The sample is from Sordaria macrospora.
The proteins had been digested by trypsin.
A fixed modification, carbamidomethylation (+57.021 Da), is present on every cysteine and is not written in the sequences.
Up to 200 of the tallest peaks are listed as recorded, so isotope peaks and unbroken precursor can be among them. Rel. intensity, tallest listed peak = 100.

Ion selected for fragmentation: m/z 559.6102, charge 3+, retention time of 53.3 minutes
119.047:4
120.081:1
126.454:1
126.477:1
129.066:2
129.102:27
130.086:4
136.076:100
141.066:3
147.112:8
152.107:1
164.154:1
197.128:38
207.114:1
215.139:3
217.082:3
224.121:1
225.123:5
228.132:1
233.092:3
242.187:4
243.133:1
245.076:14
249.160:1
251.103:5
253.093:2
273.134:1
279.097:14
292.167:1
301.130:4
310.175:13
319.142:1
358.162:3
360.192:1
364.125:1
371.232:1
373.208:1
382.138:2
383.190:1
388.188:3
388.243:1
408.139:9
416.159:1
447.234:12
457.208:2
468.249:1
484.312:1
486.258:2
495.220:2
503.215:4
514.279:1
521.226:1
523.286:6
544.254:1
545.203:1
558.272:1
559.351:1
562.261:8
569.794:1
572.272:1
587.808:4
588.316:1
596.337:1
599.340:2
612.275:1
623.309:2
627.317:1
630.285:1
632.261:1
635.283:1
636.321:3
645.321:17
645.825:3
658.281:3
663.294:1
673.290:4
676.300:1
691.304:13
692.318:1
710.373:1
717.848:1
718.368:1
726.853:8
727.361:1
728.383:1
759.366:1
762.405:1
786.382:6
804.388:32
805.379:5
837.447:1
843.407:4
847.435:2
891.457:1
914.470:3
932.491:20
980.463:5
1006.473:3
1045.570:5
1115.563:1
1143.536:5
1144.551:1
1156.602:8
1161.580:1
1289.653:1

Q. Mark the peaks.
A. immonium Y 136.076 | a2 197.128 | y6 804.388 | y1-H2O 129.102 | y7 932.491 | y10^2+ 645.321 | int DE 245.076 | int YD 279.097 | y5 691.304 | y2 310.175 | y3 447.234 | int YDE 408.139 | y4 562.261 | y9-H2O 1156.602 | y11^2+ 726.853 | y1 147.112 | y6-H2O 786.382 | y8^2+ 523.286 | y8 1045.570 | b2 225.123 | int YD-CO 251.103 | y9^2+ 587.808 | y5-H2O 673.290 | b4 503.215 | y1-NH3 130.086 | int LK 242.187 | int HY 301.130 | int DE-CO 217.082 | y10-H2O^2+ 636.321 | y10^2+ isotope 645.825 | int DEL 358.162 | b3 388.188 | int EL-CO 215.139 | y7-H2O 914.470 | int EDH 382.138 | int DELK 486.258 | int DH 253.093 | int LEDH 495.220 | int LYDE 521.226 | y4-H2O 544.254 | b5 632.261 | int DHY 416.159 | y2-H2O 292.167 | b9 1115.563 | a3 360.192 | y11^2+ isotope 727.361 | y11-H2O^2+ 717.848 | int EL 243.133 | b2-H2O 207.114 | y3^2+ 224.121 | int EDH-H2O 364.125 | int ELKL 484.312 | y8-H2O^2+ 514.279 | int HY-CO 273.134

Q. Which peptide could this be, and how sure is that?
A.
1. [Gln->pyro-Glu]-QLYDELKLEDHYK | very strong, 99%

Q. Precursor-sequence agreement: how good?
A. Calculated m/z 559.6104 implies an error of -0.3 ppm.

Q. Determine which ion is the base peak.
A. mz=136.076; ion=immonium Y; description=the immonium ion of tyrosine

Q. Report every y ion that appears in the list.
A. y1, y2, y3, y4, y5, y6, y7, y8, y9, y10 and y11.